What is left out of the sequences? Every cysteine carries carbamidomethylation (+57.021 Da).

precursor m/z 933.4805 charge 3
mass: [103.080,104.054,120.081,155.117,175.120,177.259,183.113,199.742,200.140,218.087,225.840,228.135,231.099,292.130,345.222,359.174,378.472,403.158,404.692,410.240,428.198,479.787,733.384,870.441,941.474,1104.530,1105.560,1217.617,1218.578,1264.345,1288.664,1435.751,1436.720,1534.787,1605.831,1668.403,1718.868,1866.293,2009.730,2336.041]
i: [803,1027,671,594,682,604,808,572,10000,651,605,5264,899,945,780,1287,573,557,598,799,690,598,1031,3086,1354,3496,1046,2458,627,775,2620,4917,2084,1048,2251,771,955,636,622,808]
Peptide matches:
1. NLMSLTEYQIAVFAIYAHTASEGLR (very high)
Elemental formula: C126H196N32O38S
Mass error: +3.1 ppm
Share of listed intensity explained: 74%
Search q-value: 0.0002
Taxon: Homo sapiens
Observed mass: 2797.420 Da
Order not fixed by the main ion series: N1-L2, S4-I10, T19-E22, G23-L24
Peaks accounted for: {"a2+": 200.140, "b2+": 228.135, "y13+": 1435.751, "y10+": 1104.530, "y8+": 870.441, "y12+": 1288.664, "y11+": 1217.617, "y15+": 1605.831, "y9+": 941.474, "b3+": 359.174, "y14+": 1534.787, "y7+": 733.384, "immonium M": 104.054, "internal-YQ": 292.130, "internal-TE": 231.099, "y3+": 345.222, "b4-H2O+": 428.198, "y1+": 175.120, "immonium F": 120.081, "b22-H2O++": 1218.578}

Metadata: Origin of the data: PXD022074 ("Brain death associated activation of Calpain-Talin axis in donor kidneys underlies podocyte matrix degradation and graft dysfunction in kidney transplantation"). Source organism: Homo sapiens. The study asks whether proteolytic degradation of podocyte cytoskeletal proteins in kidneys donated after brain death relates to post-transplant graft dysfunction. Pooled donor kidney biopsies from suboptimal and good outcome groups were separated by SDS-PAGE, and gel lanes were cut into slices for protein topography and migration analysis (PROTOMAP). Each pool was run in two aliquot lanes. Experimental condition: run type: fraction series; material: kidney cortex biopsy, pooled; fraction: gel slice 05. Proteins were cut into peptides with trypsin. Mass spectrometer used: Q Exactive HF.